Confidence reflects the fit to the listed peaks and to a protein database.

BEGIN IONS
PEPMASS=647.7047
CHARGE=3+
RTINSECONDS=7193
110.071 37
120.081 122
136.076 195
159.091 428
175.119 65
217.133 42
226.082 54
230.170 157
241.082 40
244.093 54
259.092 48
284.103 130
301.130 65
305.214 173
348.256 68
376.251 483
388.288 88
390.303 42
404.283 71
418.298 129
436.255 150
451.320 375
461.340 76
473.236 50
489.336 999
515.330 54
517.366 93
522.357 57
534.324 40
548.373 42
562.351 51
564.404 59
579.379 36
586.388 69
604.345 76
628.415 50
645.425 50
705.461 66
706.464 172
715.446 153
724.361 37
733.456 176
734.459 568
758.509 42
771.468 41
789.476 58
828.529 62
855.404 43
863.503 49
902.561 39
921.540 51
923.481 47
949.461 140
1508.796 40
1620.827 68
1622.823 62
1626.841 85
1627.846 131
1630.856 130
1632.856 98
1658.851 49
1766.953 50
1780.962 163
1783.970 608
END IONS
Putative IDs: no confident match

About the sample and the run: Species sampled: Mus musculus. Sample details: material: chondrocytes; extract: total protein (unenriched); fraction: 04. Cleavage enzyme: trypsin. What were the spectra measured on? Orbitrap Fusion Lumos.